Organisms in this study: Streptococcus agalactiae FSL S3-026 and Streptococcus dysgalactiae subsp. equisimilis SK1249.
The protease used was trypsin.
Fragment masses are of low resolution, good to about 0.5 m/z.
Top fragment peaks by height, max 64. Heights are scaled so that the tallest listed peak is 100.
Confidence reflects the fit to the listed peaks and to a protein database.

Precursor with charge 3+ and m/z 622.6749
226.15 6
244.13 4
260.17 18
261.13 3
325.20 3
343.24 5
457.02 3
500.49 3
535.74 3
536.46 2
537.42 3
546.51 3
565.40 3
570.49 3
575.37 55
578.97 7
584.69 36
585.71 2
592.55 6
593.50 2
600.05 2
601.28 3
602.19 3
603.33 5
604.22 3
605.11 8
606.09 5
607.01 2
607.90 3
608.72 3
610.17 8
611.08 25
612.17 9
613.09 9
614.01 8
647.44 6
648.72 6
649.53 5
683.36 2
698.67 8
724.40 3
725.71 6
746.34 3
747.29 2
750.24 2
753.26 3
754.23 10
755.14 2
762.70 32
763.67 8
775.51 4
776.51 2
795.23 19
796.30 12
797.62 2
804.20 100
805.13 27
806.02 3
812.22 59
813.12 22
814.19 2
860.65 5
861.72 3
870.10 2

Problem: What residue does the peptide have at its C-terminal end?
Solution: Lysine, i.e. K.

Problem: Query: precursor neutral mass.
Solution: The m/z less the proton mass (1.00728), all multiplied by 3, is 1865.003 Da.

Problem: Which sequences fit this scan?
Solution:
1) DKVQVLLASHQGNTDLK - 0.99

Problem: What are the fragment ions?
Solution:
b2: 244.13
y2: 260.17
b3-H2O: 325.20
b3: 343.24
y16³⁺: 584.69
y6: 647.44
b6: 683.36
y13²⁺: 698.67
y14²⁺: 762.70
y7: 775.51
y7 iso1: 776.51
b15-H2O²⁺ or b15-NH3²⁺: 795.23
b15²⁺: 804.20
y15²⁺: 812.22

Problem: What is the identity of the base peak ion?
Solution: Peak at m/z 804.20, assigned b15²⁺: the first 15 residues (DKVQVLLASHQGNTD), charge 2+.